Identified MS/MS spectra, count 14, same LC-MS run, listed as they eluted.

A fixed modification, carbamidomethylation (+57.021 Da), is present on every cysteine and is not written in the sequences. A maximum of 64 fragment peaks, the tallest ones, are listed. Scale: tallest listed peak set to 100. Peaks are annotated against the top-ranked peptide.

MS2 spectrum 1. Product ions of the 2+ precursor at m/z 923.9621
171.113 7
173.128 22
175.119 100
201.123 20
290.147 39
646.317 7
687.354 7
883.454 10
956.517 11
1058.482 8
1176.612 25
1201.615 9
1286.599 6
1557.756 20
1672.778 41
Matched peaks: y1 at 175.119 | y2 at 290.147 | y5 at 646.317 | b2 at 201.123 | b11 at 1201.615 | b14 at 1557.756 | b15 at 1672.778 | y9-NH3 at 1058.482 | y11-NH3 at 1286.599 | a2 at 173.128
Leading candidate: TVETLDISRGEINEDR
How sure: good, 90%
Mods: none
Chemical formula: C75H127N23O31
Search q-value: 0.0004
Order not shown by the fragments: T1-V2, E3-E11, I12-E14

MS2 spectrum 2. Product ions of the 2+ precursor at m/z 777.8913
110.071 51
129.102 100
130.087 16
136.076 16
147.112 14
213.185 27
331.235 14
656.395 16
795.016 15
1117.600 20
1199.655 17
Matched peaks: y1 at 147.112 | y3 at 331.235 | y6 at 656.395 | y11 at 1199.655 | y1-H2O at 129.102 | y1-NH3 at 130.087 | immonium H at 110.071
Leading candidate: MSHGCVNLPIDLAK
How sure: good, 90%
Mods: only the fixed ones
Chemical formula: C66H111N19O20S2
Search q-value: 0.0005
Order not shown by the fragments: M1-H3, G4-L8, P9-D11, L12-A13

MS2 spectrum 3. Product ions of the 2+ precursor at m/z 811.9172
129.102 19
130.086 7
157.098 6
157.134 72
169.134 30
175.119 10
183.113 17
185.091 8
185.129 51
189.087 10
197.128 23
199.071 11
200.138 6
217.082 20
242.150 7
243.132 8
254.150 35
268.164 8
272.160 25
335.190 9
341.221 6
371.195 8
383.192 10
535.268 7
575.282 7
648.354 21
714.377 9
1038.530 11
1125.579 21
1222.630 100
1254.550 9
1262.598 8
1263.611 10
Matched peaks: y3 at 335.190 | y5 at 535.268 | y6 at 648.354 | y10 at 1038.530 | y11 at 1125.579 | y12 at 1222.630 | b2 at 185.129 | b3 at 272.160 | y1-H2O at 129.102 | y1-NH3 at 130.086 | b3-H2O at 254.150 | b4-H2O at 383.192 | a2 at 157.134 | internal PS-CO at 157.098 | internal PS at 185.091 | internal ST at 189.087 | internal SE-H2O at 199.071 | internal SE at 217.082 | internal PSGGLY at 575.282
Leading candidate: ALSEPSGGLYIAESTK
How sure: firm, 99%
Mods: none
Chemical formula: C71H115N17O26
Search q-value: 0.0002
Order not shown by the fragments: A1-L2, G7-Y10, A12-E13, S14-K16

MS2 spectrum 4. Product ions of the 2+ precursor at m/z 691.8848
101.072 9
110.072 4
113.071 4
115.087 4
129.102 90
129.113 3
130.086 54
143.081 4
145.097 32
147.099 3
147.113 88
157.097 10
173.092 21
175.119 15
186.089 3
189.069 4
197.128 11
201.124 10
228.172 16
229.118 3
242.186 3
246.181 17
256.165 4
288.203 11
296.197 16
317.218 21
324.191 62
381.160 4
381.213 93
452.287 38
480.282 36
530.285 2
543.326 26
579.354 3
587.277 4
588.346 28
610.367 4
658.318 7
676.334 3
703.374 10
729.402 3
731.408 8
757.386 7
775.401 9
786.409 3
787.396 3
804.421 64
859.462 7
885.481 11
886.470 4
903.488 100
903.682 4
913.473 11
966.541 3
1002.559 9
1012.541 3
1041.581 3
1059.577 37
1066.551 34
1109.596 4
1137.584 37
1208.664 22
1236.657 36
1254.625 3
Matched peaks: y1 at 147.113 | y2 at 246.181 | y3 at 317.218 | y5 at 588.346 | y6 at 703.374 | y7 at 804.421 | y8 at 903.488 | y9 at 1002.559 | y10 at 1059.577 | b3 at 324.191 | b4 at 381.213 | b5 at 480.282 | b6 at 579.354 | b10 at 1066.551 | b11 at 1137.584 | b12 at 1236.657 | y1-H2O at 129.102 | y1-NH3 at 130.086 | y2-H2O at 228.172 | y7-H2O at 786.409 | y7-NH3 at 787.396 | y8-H2O at 885.481 | y8-NH3 at 886.470 | a2 at 197.128 | a3 at 296.197 | a5 at 452.287 | a11 at 1109.596 | a12 at 1208.664 | internal VG at 157.097 | internal VT at 201.124 | internal VGV at 256.165 | immonium Q at 101.072 | immonium R at 129.113
Leading candidate: (pyro)-QLVGVVTDRDAVK
How sure: firm, 99%
Mods: cyclisation to pyroglutamate on the N-terminus
Chemical formula: C60H103N17O20
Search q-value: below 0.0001
Order not shown by the fragments: Q1-V3, R9-D10

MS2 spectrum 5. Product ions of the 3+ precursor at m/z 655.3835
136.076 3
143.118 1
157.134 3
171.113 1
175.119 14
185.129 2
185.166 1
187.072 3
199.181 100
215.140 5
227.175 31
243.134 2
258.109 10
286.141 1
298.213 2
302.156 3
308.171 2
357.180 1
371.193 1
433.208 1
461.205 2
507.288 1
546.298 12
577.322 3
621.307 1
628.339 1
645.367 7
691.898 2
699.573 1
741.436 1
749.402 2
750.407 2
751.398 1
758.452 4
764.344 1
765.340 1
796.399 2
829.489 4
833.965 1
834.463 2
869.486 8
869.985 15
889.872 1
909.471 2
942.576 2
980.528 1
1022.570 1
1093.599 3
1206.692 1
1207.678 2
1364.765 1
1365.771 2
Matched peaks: y1 at 175.119 | y5 at 546.298 | y6 at 645.367 | y7 at 758.452 | y8 at 829.489 | y9 at 942.576 | y16++ at 833.965 | y17++ at 869.486 | b2 at 227.175 | b3 at 298.213 | b10 at 1022.570 | b12 at 1206.692 | y6-NH3 at 628.339 | y13-NH3 at 1364.765 | a2 at 199.181 | internal IA-CO at 157.134 | internal IA at 185.129 | internal GE at 187.072 | internal AGE at 258.109 | internal GEV at 286.141 | internal AGEV at 357.180 | internal IAGE at 371.193 | y16++ isotope at 834.463 | y17++ isotope at 869.985 | y13-NH3 isotope at 1365.771
Leading candidate: LIAGEVPARDIAIVGQSVR
How sure: good, 90%
Mods: none
Chemical formula: C86H150N26O26
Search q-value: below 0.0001
Order not shown by the fragments: G4-D10, G15-V18

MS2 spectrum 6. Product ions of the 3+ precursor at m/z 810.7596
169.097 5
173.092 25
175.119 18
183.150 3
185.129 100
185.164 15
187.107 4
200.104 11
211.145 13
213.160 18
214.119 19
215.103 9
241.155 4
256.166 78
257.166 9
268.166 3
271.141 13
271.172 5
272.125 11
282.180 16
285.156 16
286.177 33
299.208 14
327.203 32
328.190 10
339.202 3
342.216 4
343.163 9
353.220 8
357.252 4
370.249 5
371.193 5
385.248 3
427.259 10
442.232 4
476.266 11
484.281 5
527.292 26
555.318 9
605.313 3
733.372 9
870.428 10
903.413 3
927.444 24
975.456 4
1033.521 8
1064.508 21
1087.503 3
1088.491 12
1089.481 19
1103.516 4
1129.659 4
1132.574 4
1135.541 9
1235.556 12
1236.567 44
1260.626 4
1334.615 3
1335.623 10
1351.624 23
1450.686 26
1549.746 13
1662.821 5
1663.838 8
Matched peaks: y1 at 175.119 | y4 at 476.266 | y5 at 605.313 | y6 at 733.372 | y7 at 870.428 | y8 at 927.444 | y9 at 1064.508 | y10 at 1135.541 | y12 at 1351.624 | y13 at 1450.686 | y14 at 1549.746 | y15 at 1662.821 | b2 at 185.129 | b3 at 256.166 | b4 at 327.203 | y2-NH3 at 271.172 | y12-NH3 at 1334.615 | a4 at 299.208 | internal TA at 173.092 | internal VL-CO at 185.164 | internal VD-CO at 187.107 | internal AAG at 200.104 | internal VL at 213.160 | internal AAA at 214.119 | internal VD at 215.103 | internal AAAG at 271.141 | internal GVD at 272.125 | internal AGVD at 343.163 | internal GVDV at 371.193 | internal VDVL at 427.259 | y15 isotope at 1663.838
Leading candidate: ALAAAGVDVLVVDTAHGHQEGMLR
How sure: firm, 99%
Mods: none
Chemical formula: C104H172N32O33S
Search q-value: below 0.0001
Order not shown by the fragments: A1-L2, A5-V9, D13-T14, G21-L23

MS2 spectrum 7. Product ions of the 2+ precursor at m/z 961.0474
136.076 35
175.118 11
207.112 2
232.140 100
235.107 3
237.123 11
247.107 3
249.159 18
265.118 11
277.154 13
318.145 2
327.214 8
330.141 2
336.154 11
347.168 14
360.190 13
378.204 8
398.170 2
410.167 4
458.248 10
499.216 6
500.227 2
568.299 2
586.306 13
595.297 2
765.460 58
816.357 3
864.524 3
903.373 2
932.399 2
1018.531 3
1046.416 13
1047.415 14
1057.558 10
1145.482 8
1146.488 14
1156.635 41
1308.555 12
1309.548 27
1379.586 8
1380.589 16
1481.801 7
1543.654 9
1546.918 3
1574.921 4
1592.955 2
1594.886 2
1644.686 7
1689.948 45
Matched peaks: y1 at 175.118 | y2 at 232.140 | y3 at 347.168 | y11 at 1057.558 | y12 at 1156.635 | y15 at 1481.801 | y16 at 1594.886 | b3 at 327.214 | b7 at 765.460 | b8 at 864.524 | b16 at 1574.921 | b17 at 1689.948 | y3-NH3 at 330.141 | a16 at 1546.918
Leading candidate: IGRLPIDVPAGVTVSVDGR
How sure: good, 90%
Mods: none
Chemical formula: C84H145N25O26
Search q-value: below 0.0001
Order not shown by the fragments: I1-R3, P5-D7, P9-V16
Probable co-eluting peptide: IYTYAYVDDDDQPWR/2 at m/z 960.42, with b2 at 277.154 | b3 at 378.204 | y3 at 458.248 | y4 at 586.306 | y6 at 816.357 | y8 at 1046.416 | y9 at 1145.482 | y10 at 1308.555 | y11 at 1379.586

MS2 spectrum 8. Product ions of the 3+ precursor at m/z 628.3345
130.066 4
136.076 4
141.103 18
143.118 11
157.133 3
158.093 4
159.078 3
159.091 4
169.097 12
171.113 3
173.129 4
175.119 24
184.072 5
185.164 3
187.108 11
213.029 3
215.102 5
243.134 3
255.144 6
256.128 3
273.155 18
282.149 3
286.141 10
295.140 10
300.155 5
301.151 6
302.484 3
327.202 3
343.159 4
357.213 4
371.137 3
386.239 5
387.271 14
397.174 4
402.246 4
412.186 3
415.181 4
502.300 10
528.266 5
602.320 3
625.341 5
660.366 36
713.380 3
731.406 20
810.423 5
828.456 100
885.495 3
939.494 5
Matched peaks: y1 at 175.119 | y3 at 387.271 | y4 at 502.300 | y6 at 660.366 | y7 at 731.406 | y8 at 828.456 | b4 at 301.151 | b8 at 713.380 | y1-NH3 at 158.093 | y9-NH3 at 939.494 | b3-H2O at 184.072 | a4 at 273.155 | internal PA-CO at 141.103 | internal GI-CO at 143.118 | internal AS at 159.078 | internal PA at 169.097 | internal GI at 171.113 | internal DV-CO at 187.108 | internal DV at 215.102 | internal LE at 243.134 | internal PAS at 256.128 | internal GID at 286.141 | internal LEG at 300.155 | internal DVQ at 343.159 | internal SGVL at 357.213 | internal EGID at 415.181
Leading candidate: GSGVLEGIDVQPASADVLR
How sure: good, 90%
Mods: none
Chemical formula: C80H135N23O29
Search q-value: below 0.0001
Order not shown by the fragments: G1-V4, L5-I8, D9-Q11, S14-A15, V17-L18

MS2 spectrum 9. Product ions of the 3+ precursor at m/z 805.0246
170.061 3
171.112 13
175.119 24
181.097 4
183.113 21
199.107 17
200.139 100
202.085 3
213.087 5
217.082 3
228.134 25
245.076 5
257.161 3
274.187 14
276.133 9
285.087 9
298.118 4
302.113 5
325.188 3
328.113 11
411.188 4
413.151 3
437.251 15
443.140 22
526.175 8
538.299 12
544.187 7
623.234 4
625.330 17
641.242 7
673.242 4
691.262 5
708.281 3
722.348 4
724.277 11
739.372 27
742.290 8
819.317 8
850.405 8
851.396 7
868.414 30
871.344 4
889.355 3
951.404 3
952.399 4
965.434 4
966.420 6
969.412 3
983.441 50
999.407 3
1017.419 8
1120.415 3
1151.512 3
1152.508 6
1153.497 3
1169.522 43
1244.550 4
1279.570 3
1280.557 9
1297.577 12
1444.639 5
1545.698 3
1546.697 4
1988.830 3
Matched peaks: y1 at 175.119 | y2 at 274.187 | y3 at 437.251 | y4 at 538.299 | y5 at 625.330 | y6 at 739.372 | y7 at 868.414 | y8 at 983.441 | y9 at 1169.522 | y10 at 1297.577 | y11 at 1444.639 | y12 at 1545.698 | b2 at 228.134 | b3 at 325.188 | b9 at 969.412 | b11 at 1244.550 | y2-NH3 at 257.161 | y6-NH3 at 722.348 | y7-H2O at 850.405 | y7-NH3 at 851.396 | y8-H2O at 965.434 | y8-NH3 at 966.420 | y9-H2O at 1151.512 | y10-H2O at 1279.570 | y10-NH3 at 1280.557 | b9-H2O at 951.404 | a2 at 200.139 | internal PT-CO at 171.112 | internal PT-H2O at 181.097 | internal PT at 199.107 | internal PD at 213.087 | internal DT at 217.082 | internal DE at 245.076 | internal FQ at 276.133 | internal WD at 302.113 | internal PDD at 328.113 | internal PTPD at 411.188 | internal PDDD at 443.140 | internal PDDDT at 544.187 | internal PTPDDD at 641.242 | y12 isotope at 1546.697
Leading candidate: NLPTPDDDTFQWDENSTYVR
How sure: firm, 99%
Mods: none
Chemical formula: C105H149N27O39
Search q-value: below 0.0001
Order not shown by the fragments: N1-L2, T4-D8

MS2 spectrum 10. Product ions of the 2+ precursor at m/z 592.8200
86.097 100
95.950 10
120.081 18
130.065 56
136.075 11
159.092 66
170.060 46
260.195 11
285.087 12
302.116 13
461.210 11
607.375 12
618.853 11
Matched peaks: y2 at 260.195 | y5 at 607.375 | b2 at 302.116 | immonium L/I at 86.097 | immonium F at 120.081 | immonium Y at 136.075 | immonium W at 159.092
Leading candidate: WDYIFSIIK
How sure: good, 90%
Mods: none
Chemical formula: C60H85N11O14
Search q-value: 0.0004
Order not shown by the fragments: W1-D2, Y3-I4, F5-I7, I8-K9

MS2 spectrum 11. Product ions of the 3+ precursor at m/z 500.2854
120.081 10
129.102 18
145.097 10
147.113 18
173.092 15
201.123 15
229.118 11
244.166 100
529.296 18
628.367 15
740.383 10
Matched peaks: y1 at 147.113 | y2 at 244.166 | y5 at 529.296 | y6 at 628.367 | b2 at 173.092 | y1-H2O at 129.102 | b7-H2O at 740.383 | a2 at 145.097 | internal LD-CO at 201.123 | internal LD at 229.118
Leading candidate: TAEELLTLVGLDPK
How sure: good, 90%
Mods: none
Chemical formula: C67H115N15O23
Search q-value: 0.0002
Order not shown by the fragments: T1-A2, E3-L8, G10-D12

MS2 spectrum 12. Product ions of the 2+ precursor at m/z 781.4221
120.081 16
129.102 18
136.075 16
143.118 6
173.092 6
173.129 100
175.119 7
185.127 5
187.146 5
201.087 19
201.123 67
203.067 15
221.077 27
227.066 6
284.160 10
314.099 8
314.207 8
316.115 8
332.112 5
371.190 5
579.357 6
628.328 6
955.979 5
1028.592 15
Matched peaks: y2 at 221.077 | b2 at 201.123 | b3 at 314.207 | b10 at 1028.592 | y2-H2O at 203.067 | y3-H2O at 332.112 | a2 at 173.129 | internal AE-CO at 173.092 | internal AL at 185.127 | internal AE at 201.087 | internal AED at 316.115 | internal DALA at 371.190
Leading candidate: SILSTLVKDALAEDS
How sure: good, 90%
Mods: none
Chemical formula: C67H116N16O26
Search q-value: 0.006
Order not shown by the fragments: S1-I2, S4-A10, L11-E13, D14-S15

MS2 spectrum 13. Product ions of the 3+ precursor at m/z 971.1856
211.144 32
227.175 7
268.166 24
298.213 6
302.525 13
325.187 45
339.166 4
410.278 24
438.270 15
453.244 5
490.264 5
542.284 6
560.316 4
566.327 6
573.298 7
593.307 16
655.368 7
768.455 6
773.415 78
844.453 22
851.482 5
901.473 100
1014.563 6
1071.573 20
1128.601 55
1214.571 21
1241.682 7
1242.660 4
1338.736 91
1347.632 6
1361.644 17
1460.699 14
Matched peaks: y4 at 490.264 | y7 at 773.415 | y8 at 844.453 | y9 at 901.473 | y10 at 1014.563 | y11 at 1071.573 | y12 at 1128.601 | y13 at 1241.682 | y14 at 1338.736 | b2 at 227.175 | b3 at 298.213 | b6 at 655.368 | b7 at 768.455 | b11 at 1214.571 | b12 at 1361.644 | b13 at 1460.699 | b8-H2O at 851.482 | internal IP at 211.144 | internal PIG at 268.166 | internal PIGG at 325.187 | internal PIGGI at 438.270
Leading candidate: LLALDELTDDDFVIPIGGIGAPSVSVER
How sure: firm, 99%
Mods: none
Chemical formula: C130H211N31O44
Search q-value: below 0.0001
Order not shown by the fragments: L4-E6, T8-D11, P22-V24, S25-R28

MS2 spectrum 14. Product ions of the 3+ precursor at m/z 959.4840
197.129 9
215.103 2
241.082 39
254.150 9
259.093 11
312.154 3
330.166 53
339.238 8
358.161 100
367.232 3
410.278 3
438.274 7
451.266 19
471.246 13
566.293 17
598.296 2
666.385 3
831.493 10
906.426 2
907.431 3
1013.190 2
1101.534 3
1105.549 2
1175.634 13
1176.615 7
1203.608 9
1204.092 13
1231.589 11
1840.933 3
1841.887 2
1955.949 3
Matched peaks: y3 at 451.266 | y4 at 566.293 | y7 at 906.426 | y9 at 1175.634 | y19++ at 1105.549 | y21++ at 1203.608 | b2 at 259.093 | b3 at 358.161 | b4 at 471.246 | b2-H2O at 241.082 | a3 at 330.166 | internal PV at 197.129 | internal DV at 215.103 | internal PVG at 254.150 | internal LPVG at 367.232 | internal PVGLA at 438.274
Leading candidate: (ac)-TDVLPVGLALDEFSSDIRPQDDLYR
How sure: good, 90%
Mods: acetylation on the N-terminus
Chemical formula: C127H198N32O44
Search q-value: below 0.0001
Order not shown by the fragments: T1-D2, P5-V6, G7-D16, I17-R18, P19-D21, L23-R25

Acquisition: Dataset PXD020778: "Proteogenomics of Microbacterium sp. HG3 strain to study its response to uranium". Organism of origin: Microbacterium sp. The sample: strain: HG3. Digest: trypsin. The experiment used Q Exactive HF as its mass spectrometer.